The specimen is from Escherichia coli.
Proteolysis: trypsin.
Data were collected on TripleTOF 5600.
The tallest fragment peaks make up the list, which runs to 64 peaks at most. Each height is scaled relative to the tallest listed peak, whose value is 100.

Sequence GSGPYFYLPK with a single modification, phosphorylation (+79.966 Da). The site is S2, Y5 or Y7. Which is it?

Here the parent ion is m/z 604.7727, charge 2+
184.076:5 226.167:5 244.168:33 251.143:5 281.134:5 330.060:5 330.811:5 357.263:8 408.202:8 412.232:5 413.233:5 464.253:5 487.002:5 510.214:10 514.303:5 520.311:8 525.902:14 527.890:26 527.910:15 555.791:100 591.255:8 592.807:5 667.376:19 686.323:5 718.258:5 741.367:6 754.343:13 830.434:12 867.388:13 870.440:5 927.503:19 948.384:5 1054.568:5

S2 is the site: GS(ph)GPYFYLPK. S2 accounts for y7^2 at 464.253, y6 at 830.434 and y7 at 927.503, which Y5 cannot do. S2, not Y7, is consistent with y5 at 667.376, y6 at 830.434 and y7 at 927.503.

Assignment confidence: confident
Assignments: 244.168 is y2 | 520.311 is y4 | 667.376 is y5 | 830.434 is y6 | 927.503 is y7 | 464.253 is y7^2 | 591.255 is b6-98 | 867.388 is b8-98 | 555.791 is precursor-98^2